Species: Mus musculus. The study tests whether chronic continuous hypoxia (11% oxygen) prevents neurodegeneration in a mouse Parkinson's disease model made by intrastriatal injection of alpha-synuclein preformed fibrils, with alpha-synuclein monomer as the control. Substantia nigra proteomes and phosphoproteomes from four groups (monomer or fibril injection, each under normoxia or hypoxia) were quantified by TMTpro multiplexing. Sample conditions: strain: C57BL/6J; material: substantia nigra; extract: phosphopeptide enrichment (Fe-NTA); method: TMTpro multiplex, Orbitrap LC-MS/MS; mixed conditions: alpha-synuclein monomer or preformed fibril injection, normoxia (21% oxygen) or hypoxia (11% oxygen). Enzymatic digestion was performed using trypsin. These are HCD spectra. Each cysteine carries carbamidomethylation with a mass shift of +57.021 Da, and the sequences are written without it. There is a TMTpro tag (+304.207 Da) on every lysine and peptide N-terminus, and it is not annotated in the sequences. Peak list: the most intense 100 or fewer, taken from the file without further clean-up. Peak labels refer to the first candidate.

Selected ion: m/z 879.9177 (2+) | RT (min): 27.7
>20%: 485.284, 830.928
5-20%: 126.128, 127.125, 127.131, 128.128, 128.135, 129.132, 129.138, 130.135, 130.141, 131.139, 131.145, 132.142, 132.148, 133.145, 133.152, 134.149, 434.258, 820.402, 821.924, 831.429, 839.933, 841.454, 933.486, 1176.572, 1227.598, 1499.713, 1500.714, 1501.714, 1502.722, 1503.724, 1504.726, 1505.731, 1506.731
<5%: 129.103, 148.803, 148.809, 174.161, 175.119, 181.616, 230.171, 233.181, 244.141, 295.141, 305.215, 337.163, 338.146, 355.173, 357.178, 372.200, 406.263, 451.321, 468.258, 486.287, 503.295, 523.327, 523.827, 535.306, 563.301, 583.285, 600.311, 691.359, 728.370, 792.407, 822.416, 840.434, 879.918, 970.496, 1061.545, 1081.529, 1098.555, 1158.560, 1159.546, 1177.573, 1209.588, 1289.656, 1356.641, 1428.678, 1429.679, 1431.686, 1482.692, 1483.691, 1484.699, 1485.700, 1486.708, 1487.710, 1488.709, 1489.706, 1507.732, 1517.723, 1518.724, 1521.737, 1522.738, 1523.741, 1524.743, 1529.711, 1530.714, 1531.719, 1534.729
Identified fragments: 126.128: reporter, 127.125: reporter, 127.131: reporter, 128.128: reporter, 128.135: reporter, 129.132: reporter, 129.138: reporter, 130.135: reporter, 130.141: reporter, 131.139: reporter, 131.145: reporter, 132.142: reporter, 132.148: reporter, 133.145: reporter, 133.152: reporter, 134.149: reporter, 175.119: y1, 244.141: y2-H3PO4, 305.215: intact tag, 357.178: int(LQD), 372.200: y3-H3PO4, 406.263: a1, 434.258: b1, 485.284: y4-H3PO4, 486.287: y4-H3PO4 isotope, 535.306: a2, 563.301: b2, 600.311: y5-H3PO4, 691.359: b3, 728.370: y6-H3PO4, 792.407: a4, 820.402: b4, 830.928: precursor-H3PO4 2+, 831.429: precursor-H3PO4 2+ isotope, 841.454: y7-H3PO4, 879.918: precursor 2+, 933.486: b5, 970.496: y8-H3PO4, 1061.545: b6, 1098.555: y9-H3PO4, 1158.560: b7-H2O, 1159.546: b7-NH3, 1176.572: b7, 1177.573: b7 isotope, 1227.598: y10-H3PO4, 1289.656: b8
Candidate: EEQELQDIQS(ph)R
Probability correct: 0.99
Next best: nothing close
PTMs: phosphorylation on S10
Chemical formula: C63[13C]7H117N18[15N]2O30P
Theoretical neutral mass: 1757.8158 Da
Intensity explained: 67%
Bonds covered: 9 of 10
Protein's organism: Mus musculus
Observed mass: 1757.821 Da
Order taken from the database: Q9-S10